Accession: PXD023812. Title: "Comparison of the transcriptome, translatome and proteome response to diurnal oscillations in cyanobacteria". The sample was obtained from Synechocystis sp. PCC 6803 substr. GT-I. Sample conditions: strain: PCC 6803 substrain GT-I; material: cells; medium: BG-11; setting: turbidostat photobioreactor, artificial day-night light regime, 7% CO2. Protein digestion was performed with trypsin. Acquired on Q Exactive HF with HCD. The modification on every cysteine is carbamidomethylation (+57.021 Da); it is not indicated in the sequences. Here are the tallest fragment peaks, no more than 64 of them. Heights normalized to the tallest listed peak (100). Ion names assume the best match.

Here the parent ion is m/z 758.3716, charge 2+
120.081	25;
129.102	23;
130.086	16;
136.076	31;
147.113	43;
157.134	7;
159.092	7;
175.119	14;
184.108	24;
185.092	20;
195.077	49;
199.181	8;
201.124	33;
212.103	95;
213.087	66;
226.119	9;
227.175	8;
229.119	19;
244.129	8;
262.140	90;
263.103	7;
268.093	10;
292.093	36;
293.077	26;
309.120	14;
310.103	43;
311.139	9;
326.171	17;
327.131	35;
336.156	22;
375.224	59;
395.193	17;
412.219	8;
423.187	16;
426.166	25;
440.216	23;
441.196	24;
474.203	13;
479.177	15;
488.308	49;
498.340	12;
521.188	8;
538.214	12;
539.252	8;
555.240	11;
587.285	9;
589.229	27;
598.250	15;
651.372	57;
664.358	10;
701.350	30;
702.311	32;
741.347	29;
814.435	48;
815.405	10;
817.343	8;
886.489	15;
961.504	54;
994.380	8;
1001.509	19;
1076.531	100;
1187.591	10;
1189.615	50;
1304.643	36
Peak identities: 147.113 (y1 +K); 262.140 (y2 +D); 375.224 (y3 +I); 488.308 (y4 +L); 651.372 (y5 +Y); 814.435 (y6 +Y); 961.504 (y7 +F); 1076.531 (y8 +D); 1189.615 (y9 +I); 1304.643 (y10 +D); 701.350 (y11++ +P); 212.103 (b2 +NP); 327.131 (b3 +D); 440.216 (b4 +I); 555.240 (b5 +D); 702.311 (b6 +F); 129.102 (y1-H2O); 130.086 (y1-NH3); 244.129 (y2-H2O); 195.077 (b2-NH3); 309.120 (b3-H2O); 310.103 (b3-NH3); 423.187 (b4-NH3); 538.214 (b5-NH3); 184.108 (a2); 412.219 (a4); 185.092 (int(PD-CO)); 199.181 (int(LI-CO)); 201.124 (int(DI-CO)); 213.087 (int(PD)); 227.175 (int(LI)); 229.119 (int(DI)); 263.103 (int(DF)); 311.139 (int(FY)); 326.171 (int(PDI)); 426.166 (int(DFY)); 441.196 (int(PDID)); 474.203 (int(FYY)); 539.252 (int(IDFY)); 587.285 (int(FYYL)); 589.229 (int(DFYY)); 120.081 (imm F); 136.076 (imm Y)
Call: NPDIDFYYLIDK [almost certain, 99%]
Mods: none
Calculated mass: 1514.7293 Da
Error: -0.4 ppm
Matched intensity: 82%
Backbone bonds with an ion: 11 of 11
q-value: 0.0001
Neutral mass: 1514.729 Da